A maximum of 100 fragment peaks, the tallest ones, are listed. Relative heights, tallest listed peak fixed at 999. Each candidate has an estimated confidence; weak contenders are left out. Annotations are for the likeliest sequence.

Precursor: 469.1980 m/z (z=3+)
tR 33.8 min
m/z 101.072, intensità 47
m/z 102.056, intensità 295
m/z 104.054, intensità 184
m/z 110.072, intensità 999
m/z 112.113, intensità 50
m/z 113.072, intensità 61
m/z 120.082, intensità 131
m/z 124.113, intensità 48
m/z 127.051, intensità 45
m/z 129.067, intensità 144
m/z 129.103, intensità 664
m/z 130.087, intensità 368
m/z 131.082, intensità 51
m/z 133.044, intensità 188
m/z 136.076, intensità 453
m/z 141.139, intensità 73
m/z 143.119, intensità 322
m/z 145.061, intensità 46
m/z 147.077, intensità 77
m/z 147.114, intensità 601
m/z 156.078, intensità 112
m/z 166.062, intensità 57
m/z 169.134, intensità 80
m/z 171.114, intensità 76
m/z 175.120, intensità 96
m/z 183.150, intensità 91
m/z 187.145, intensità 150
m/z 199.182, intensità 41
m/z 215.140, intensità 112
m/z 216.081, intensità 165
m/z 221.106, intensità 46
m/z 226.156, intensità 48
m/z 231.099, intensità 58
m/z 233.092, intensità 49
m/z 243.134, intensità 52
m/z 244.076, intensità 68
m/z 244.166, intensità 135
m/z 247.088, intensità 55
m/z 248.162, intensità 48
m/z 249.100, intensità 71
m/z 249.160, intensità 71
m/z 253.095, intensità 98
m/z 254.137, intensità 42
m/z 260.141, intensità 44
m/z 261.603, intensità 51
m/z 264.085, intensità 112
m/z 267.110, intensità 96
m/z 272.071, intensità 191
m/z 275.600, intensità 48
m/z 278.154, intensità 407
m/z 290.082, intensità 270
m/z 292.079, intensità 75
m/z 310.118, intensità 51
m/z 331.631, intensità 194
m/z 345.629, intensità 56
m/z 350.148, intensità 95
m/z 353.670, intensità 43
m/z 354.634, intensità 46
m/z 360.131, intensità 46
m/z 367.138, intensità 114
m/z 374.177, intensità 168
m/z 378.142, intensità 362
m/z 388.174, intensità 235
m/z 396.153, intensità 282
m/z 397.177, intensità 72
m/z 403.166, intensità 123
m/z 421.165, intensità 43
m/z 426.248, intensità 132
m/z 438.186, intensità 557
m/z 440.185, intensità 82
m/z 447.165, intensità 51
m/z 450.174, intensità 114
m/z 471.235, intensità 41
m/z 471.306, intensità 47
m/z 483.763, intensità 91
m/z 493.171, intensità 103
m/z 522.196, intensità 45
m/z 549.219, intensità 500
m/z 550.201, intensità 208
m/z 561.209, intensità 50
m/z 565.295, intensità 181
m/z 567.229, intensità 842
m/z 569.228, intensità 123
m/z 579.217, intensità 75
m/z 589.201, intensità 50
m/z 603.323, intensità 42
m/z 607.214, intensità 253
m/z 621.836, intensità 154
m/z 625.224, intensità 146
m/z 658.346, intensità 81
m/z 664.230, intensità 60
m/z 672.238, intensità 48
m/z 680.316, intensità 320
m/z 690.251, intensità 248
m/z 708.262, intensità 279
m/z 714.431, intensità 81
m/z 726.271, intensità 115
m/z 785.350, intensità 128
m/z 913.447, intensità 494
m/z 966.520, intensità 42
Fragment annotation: {"a1": 102.056, "M immonium": 104.054, "H immonium": 110.072, "y1-H2O": 129.103, "y1-NH3": 130.087, "C(cam) immonium": 133.044, "y1": 147.114, "int. TL-CO": 187.145, "int. TL": 215.140, "a2": 231.099, "int. LE": 243.134, "b4-H2O++": 247.088, "int. EH-H2O": 249.100, "int. HN[Deamidated]": 253.095, "int. C[Carbamidomethyl]M-CO": 264.085, "int. EH": 267.110, "int. EC[Carbamidomethyl]-H2O": 272.071, "b5-H2O++": 275.600, "y2": 278.154, "int. EC[Carbamidomethyl]": 290.082, "int. C[Carbamidomethyl]M": 292.079, "int. HN[Deamidated]G": 310.118, "b7-H2O++": 354.634, "int. HN[Deamidated]GG": 367.138, "b3-H2O": 378.142, "b3": 396.153, "int. LEC[Carbamidomethyl]": 403.166, "y3": 438.186, "b4-H2O": 493.171, "y4-H2O": 549.219, "y4-NH3": 550.201, "y4": 567.229, "b6-H2O": 607.214, "b6": 625.224, "y5": 680.316, "b7-H2O": 708.262, "b7": 726.271}
Proposed peptide: EEHN[Deamidated]GGTLEC[Carbamidomethyl]MK (fairly high)
Modifications: deamidation on N4 and carbamidomethylation on C10 | Elemental formula: C55H88N16O23S2 | Calculated mass: 1404.5650 Da | Share of listed intensity explained: 60% | Bond coverage: 7 of 11 | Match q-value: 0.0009 | Taxon: Candida albicans | Observed mass: 1404.572 Da | Residues the ladder does not order: E1-H3, N4-G6

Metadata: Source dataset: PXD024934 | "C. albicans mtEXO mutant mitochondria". Sampled organism(s): Candida albicans. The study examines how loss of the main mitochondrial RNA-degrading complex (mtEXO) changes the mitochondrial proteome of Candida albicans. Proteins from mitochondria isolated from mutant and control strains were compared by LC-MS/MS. Conditions of this sample: material: isolated mitochondria; extract: FASP trypsin digest. Peptides were generated by digestion with trypsin. The instrument in this experiment was LTQ Orbitrap Elite; ions were fragmented by HCD.